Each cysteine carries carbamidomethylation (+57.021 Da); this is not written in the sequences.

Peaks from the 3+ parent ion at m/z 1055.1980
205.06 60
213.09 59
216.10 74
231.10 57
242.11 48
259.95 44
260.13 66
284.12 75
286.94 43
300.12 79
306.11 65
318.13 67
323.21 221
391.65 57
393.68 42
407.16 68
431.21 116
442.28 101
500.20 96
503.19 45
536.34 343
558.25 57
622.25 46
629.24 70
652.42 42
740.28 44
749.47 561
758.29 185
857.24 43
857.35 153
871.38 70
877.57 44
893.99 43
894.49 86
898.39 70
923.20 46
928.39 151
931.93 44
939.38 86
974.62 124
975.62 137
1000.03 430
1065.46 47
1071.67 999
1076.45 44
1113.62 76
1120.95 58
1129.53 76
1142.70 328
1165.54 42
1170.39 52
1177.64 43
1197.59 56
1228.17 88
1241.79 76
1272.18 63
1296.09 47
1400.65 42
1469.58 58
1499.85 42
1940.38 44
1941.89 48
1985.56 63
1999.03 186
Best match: TTGM[+15.9949]SQSTELLPDATDEEVAPPKPPLPGIR 0.99
Modifications: oxidation on M4
Elemental formula: C136H223N35O49S
Error: -1.0 ppm
Matched intensity: 74%
Bonds covered: 17 of 29
Protein: Rap guanine nucleotide exchange factor 1 (RAPGEF1, Q13905)
Protein positions: 247-276
Species: Homo sapiens
Observed mass: 3162.572 Da
Peak identities: 205.06 = int. GM[+15.9949], 213.09 = int. PD, 216.10 = int. SQ, 231.10 = int. TE, 242.11 = b3-H2O, 260.13 = b3, 284.12 = int. PDA, 300.12 = int. STE-H2O, 306.11 = int. TGM[+15.9949], 318.13 = int. STE, 323.21 = int. PPK, 407.16 = b4, 431.21 = int. STEL, 442.28 = y4, 500.20 = int. PDATD, 536.34 = y10++, 558.25 = b6-CH4SO, 622.25 = b6, 629.24 = int. PDATDE, 652.42 = y6, 749.47 = y7, 877.57 = y8, 893.99 = y17++, 894.49 = y17++ isotope, 939.38 = b9, 974.62 = y9, 975.62 = y9 isotope, 1000.03 = y19++, 1071.67 = y10, 1142.70 = y11, 1165.54 = b11, 1177.64 = y22++, 1228.17 = y23++, 1241.79 = y12, 1499.85 = y14, 1999.03 = y19

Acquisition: Material from Homo sapiens was analysed. Protein digestion was performed with trypsin. Fragmentation by HCD.